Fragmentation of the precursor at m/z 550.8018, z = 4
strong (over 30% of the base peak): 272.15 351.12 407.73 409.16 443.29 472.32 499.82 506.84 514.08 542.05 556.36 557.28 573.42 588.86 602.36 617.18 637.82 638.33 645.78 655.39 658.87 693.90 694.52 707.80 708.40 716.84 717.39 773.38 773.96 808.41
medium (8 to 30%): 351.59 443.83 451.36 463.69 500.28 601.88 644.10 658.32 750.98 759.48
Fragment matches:
m/z 272.15: y(2) +PR
m/z 409.16: y(3) +H
m/z 556.36: y(4) +F
m/z 655.39: y(5) +V
m/z 463.69: y(8)²⁺ +TGL
m/z 601.88: y(10)²⁺ +FE
m/z 658.32: y(11)²⁺ +L
m/z 693.90: y(12)²⁺ +A
m/z 351.59: b(4)²⁺
m/z 407.73: b(5)²⁺ +L
m/z 443.29: b(6)²⁺ +A
m/z 499.82: b(7)²⁺ +L
m/z 573.42: b(8)²⁺ +F
m/z 637.82: b(9)²⁺ +E
m/z 716.84: b(11)²⁺ +TG
m/z 773.38: b(12)²⁺ +L
m/z 644.10: b(15)³⁺ +VFH
m/z 557.28: y(4) isotope
ID: [TMTpro]-GSHDLALFETGLVFHPR (99%)
PTMs: a TMTpro tag on the N-terminus | Molecular formula: C95[13C]7H155N25[15N]2O27 | Theoretical neutral mass: 2199.1761 Da | Intensity explained: 46% | Bond coverage: 11 of 16 | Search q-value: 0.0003 | Organism: Streptomyces formicae | Neutral mass: 2199.178 Da | Order taken from the database: G1-D4, T10-G11, P16-R17

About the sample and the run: The sample originates from Streptomyces formicae. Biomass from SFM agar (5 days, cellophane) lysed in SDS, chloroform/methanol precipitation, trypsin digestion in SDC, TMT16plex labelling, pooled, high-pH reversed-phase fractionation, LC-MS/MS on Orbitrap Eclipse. The protease here was trypsin. Acquisition: CID on Orbitrap Eclipse. Expect fragment mass errors of up to 0.5 m/z.